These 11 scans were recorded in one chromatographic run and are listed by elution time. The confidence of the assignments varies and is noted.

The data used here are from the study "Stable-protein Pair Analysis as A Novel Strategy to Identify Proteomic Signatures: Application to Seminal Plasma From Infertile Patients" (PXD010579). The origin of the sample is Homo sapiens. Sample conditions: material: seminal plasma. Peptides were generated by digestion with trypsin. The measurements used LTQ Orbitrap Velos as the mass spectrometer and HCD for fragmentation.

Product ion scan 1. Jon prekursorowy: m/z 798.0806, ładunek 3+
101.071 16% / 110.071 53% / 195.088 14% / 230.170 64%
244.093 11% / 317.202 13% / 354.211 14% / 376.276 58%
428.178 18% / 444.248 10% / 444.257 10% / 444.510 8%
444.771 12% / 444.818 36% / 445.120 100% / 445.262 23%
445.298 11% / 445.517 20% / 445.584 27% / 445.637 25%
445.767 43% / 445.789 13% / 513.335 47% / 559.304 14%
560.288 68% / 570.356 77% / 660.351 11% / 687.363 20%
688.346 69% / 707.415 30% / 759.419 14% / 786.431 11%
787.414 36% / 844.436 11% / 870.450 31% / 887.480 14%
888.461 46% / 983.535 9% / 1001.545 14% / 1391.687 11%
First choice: [+229.1629]-SQN[+0.9840]QVTIPSQDQEHGHK[+229.1629]
Match probability: 90%
Also possible: [+229.1629]-SQNQ[+0.9840]VTIPSQDQEHGHK[+229.1629] 10%
Localization is not certain.
Fragment ions (best match): 101.071 = immonium Q; 110.071 = immonium H; 195.088 = HG internal; 230.170 = tag ion; 244.093 = QN[+0.9840] internal; 317.202 = b1; 354.211 = y4++; 376.276 = y1; 428.178 = PSQD internal; 445.262 = b2; 513.335 = y2; 560.288 = b3; 570.356 = y3; 660.351 = a4; 688.346 = b4; 707.415 = y4; 759.419 = a5; 787.414 = b5; 844.436 = y13-NH3++; 870.450 = b6-H2O; 888.461 = b6; 983.535 = b7-H2O; 1001.545 = b7; 1391.687 = y10

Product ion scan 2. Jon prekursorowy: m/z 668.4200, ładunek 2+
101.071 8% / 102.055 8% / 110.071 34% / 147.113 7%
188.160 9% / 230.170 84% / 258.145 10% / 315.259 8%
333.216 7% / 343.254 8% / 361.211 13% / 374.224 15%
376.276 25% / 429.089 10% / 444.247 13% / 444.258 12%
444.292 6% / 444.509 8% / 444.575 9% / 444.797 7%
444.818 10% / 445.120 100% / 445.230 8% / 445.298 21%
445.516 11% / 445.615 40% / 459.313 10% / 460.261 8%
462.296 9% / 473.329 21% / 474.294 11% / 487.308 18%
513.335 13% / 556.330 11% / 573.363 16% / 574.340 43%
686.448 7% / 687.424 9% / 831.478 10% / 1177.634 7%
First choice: [+229.1629]-MIVIHHK[+229.1629]
Match probability: 99%
Fragment ions: 110.071 = immonium H; 230.170 = tag ion; 333.216 = a1; 361.211 = b1; 376.276 = y1; 474.294 = b2; 513.335 = y2; 573.363 = b3; 686.448 = b4

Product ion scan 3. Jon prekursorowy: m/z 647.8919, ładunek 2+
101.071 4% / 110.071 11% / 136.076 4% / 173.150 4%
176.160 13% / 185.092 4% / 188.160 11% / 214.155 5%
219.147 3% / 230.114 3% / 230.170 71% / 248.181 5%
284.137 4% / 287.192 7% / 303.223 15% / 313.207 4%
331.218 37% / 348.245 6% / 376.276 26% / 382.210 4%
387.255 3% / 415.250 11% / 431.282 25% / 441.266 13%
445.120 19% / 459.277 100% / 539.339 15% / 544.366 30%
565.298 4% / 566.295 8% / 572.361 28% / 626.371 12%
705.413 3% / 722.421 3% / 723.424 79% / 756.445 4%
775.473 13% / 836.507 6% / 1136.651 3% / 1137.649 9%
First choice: [+229.1629]-TQIPSYK[+229.1629]
Match probability: 99%
Fragment ions: 101.071 = immonium Q; 136.076 = immonium Y; 185.092 = PS internal; 230.170 = tag ion; 303.223 = a1; 331.218 = b1; 376.276 = y1; 431.282 = a2; 441.266 = b2-H2O; 459.277 = b2; 539.339 = y2; 544.366 = a3; 572.361 = b3; 626.371 = y3; 705.413 = y4-H2O; 723.424 = y4; 756.445 = b5; 836.507 = y5

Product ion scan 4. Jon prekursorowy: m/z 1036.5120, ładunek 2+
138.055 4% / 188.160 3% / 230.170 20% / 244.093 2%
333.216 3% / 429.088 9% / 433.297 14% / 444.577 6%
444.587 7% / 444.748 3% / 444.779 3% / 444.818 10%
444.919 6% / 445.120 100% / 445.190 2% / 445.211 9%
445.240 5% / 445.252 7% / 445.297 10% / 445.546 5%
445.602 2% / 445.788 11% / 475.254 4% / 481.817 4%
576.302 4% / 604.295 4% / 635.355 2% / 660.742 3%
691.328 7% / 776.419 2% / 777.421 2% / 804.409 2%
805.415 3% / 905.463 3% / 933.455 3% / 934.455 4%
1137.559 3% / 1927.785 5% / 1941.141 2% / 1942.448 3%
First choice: [+229.1629]-MNESLEPSSSSGSN[+0.9840]GK[+229.1629] isolated at M+2
Match probability: 75%
Also possible: anything else 25%
Fragment ions: 230.170 = tag ion; 333.216 = a1; 433.297 = y2; 475.254 = b2; 576.302 = a3; 604.295 = b3; 635.355 = y4; 691.328 = b4; 776.419 = a5; 777.421 = a5 isotope; 804.409 = b5; 805.415 = b5 isotope; 905.463 = a6; 933.455 = b6; 934.455 = b6 isotope; 1137.559 = y10

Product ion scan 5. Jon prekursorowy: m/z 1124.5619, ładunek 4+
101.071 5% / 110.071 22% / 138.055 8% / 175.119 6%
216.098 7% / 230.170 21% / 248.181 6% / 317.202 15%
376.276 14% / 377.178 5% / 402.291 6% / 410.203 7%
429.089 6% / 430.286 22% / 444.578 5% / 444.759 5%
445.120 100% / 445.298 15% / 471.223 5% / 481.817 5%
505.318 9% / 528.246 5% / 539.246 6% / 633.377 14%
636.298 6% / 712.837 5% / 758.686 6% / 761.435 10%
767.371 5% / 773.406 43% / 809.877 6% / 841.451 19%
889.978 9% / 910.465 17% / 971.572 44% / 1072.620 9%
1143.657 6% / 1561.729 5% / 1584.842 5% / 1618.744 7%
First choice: [+229.1629]-SLPMDHPDSSQHGPPFEGQSQVQPPPSQEATPLQQEK[+229.1629] isolated at M+1
Match probability: 95%
Fragment ions: 101.071 = immonium Q; 110.071 = immonium H; 216.098 = SQ internal; 230.170 = tag ion; 317.202 = b1; 376.276 = y1; 402.291 = a2; 410.203 = PPSQ internal; 430.286 = b2; 471.223 = PPFE internal; 505.318 = y2; 528.246 = PPFEG internal; 539.246 = PPSQE internal; 633.377 = y3; 636.298 = PPPSQE internal; 712.837 = b11++; 758.686 = b19+++; 761.435 = y4; 773.406 = b5; 809.877 = b13++; 841.451 = y13++; 889.978 = y14++; 910.465 = b6; 971.572 = y6; 1072.620 = y7; 1143.657 = y8; 1561.729 = b12; 1584.842 = y12; 1618.744 = b13

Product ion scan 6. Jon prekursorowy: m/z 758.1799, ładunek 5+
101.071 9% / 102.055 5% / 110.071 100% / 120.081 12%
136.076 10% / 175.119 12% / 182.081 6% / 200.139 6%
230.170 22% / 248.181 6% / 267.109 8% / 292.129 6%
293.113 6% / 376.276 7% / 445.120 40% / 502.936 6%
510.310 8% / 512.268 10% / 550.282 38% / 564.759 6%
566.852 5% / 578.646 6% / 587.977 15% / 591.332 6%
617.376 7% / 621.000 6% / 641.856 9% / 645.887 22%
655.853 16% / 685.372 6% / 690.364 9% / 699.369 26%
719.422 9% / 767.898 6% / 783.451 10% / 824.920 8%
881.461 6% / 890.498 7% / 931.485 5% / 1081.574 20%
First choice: [+229.1629]-YK[+229.1629]QESSESHNIVITEHEVAQDDHLTQQY
Match probability: 90%
Fragment ions: 101.071 = immonium Q; 102.055 = immonium E; 110.071 = immonium H; 136.076 = immonium Y; 182.081 = y1; 230.170 = tag ion; 267.109 = EH internal; 292.129 = y2-H2O; 293.113 = y2-NH3; 512.268 = b9+++; 550.282 = b10+++; 587.977 = b11+++; 591.332 = b6++; 621.000 = b12+++; 655.853 = b7++; 690.364 = b8-H2O++; 699.369 = b8++; 767.898 = b9++; 824.920 = b10++; 881.461 = b11++

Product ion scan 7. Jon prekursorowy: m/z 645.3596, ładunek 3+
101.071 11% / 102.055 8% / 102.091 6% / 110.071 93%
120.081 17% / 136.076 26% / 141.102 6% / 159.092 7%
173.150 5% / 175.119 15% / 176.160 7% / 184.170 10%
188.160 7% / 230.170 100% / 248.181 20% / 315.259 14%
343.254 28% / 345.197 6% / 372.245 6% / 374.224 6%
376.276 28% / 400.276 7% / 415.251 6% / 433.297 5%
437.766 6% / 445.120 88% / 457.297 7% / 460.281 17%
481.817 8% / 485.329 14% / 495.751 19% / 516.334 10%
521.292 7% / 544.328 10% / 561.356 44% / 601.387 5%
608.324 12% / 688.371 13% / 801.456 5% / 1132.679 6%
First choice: [+229.1629]-AALPAQELEEYNK[+229.1629]
Match probability: 30%
Also possible: anything else 70%
Fragment ions: 101.071 = immonium Q; 102.055 = immonium E; 136.076 = immonium Y; 230.170 = tag ion; 372.245 = b2; 376.276 = y1; 485.329 = b3

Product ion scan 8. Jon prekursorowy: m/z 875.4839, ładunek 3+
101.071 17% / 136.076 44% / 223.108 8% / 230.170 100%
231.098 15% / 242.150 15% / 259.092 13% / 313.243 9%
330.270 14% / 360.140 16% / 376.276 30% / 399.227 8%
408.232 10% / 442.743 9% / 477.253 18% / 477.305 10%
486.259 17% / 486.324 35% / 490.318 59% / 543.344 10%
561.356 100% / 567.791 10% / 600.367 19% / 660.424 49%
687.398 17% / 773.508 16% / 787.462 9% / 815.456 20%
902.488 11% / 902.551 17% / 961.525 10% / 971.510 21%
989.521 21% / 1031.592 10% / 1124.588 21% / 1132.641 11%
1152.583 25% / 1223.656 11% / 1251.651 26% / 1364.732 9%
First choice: K[+229.1629]QGGSQSSYVLQTEELVANK[+229.1629]
Match probability: 99%
Fragment ions: 101.071 = immonium Q; 136.076 = immonium Y; 230.170 = tag ion; 231.098 = TE internal; 242.150 = LQ internal; 259.092 = EE internal; 330.270 = a1; 360.140 = TEE internal; 376.276 = y1; 399.227 = b6-H2O++; 408.232 = b6++; 442.743 = b7-H2O++; 486.259 = b8-H2O++; 486.324 = b2; 490.318 = y2; 543.344 = b3; 561.356 = y3; 567.791 = b9-H2O++; 600.367 = b4; 660.424 = y4; 687.398 = b5; 773.508 = y5; 787.462 = a6; 815.456 = b6; 902.488 = b7; 902.551 = y6; 961.525 = a8; 971.510 = b8-H2O; 989.521 = b8; 1031.592 = y7; 1124.588 = a9; 1132.641 = y8; 1152.583 = b9; 1223.656 = a10; 1251.651 = b10; 1364.732 = b11

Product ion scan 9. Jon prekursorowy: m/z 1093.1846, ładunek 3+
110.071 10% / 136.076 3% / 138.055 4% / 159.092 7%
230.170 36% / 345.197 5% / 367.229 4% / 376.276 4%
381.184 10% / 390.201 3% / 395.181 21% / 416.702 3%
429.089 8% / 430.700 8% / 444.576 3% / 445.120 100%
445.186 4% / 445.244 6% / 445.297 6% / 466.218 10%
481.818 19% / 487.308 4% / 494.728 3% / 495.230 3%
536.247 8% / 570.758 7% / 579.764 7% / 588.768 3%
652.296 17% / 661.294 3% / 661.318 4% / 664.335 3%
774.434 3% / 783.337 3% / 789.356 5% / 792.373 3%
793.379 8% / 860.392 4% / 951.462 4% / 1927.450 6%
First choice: [+229.1629]-C[+57.0215]FDHAAGTSYVVGETWEK[+229.1629]PYQGWM
Match probability: 90%
Fragment ions: 110.071 = immonium H; 136.076 = immonium Y; 159.092 = immonium W; 230.170 = tag ion; 390.201 = b1; 395.181 = b4++; 430.700 = b5++; 466.218 = b6++; 494.728 = b7++; 495.230 = b7++ isotope; 536.247 = b8-H2O++; 579.764 = b9-H2O++; 588.768 = b9++; 652.296 = b3; 661.294 = b10-H2O++; 774.434 = TWEK[+229.1629] internal; 789.356 = b4; 860.392 = b5

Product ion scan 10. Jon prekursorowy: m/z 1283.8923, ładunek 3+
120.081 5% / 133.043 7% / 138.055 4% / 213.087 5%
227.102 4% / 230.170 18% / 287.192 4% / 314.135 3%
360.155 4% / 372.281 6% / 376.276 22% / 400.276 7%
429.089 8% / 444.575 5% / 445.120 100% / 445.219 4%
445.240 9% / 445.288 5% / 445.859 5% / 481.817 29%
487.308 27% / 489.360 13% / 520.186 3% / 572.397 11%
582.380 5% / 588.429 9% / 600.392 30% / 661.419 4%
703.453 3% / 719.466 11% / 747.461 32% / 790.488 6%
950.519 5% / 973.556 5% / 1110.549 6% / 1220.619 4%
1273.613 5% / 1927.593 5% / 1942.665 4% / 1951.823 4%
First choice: [+229.1629]-GLSLFPESC[+57.0215]PDFC[+57.0215]C[+57.0215]GTC[+57.0215]DDQYC[+57.0215]C[+57.0215]SDVLK[+229.1629] isolated at M+1
Match probability: 98%
Fragment ions: 120.081 = immonium F; 133.043 = immonium C(cam); 213.087 = PD internal; 227.102 = PE internal; 230.170 = tag ion; 287.192 = b1; 314.135 = PES internal; 360.155 = PDF internal; 372.281 = a2; 376.276 = y1; 400.276 = b2; 487.308 = b3; 489.360 = y2; 520.186 = C[+57.0215]PDF internal; 572.397 = a4; 582.380 = b4-H2O; 588.429 = y3; 600.392 = b4; 703.453 = y4; 719.466 = a5; 747.461 = b5; 790.488 = y5; 950.519 = y6; 973.556 = b7; 1110.549 = y7; 1220.619 = b9; 1273.613 = y8

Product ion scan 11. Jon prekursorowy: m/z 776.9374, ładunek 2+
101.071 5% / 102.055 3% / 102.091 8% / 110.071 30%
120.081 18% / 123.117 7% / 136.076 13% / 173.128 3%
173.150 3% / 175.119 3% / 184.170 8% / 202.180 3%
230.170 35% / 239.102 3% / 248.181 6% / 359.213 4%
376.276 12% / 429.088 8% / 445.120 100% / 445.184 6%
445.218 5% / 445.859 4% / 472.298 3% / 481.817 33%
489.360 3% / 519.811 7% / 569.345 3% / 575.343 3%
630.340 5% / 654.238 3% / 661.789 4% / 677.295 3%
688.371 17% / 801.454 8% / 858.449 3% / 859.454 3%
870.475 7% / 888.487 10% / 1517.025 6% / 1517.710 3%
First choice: [+229.1629]-ELSELSLLSLYG
Match probability: 99%
Fragment ions: 102.055 = immonium E; 136.076 = immonium Y; 230.170 = tag ion; 239.102 = y2; 359.213 = b1; 472.298 = b2; 688.371 = b4; 801.454 = b5; 870.475 = b6-H2O; 888.487 = b6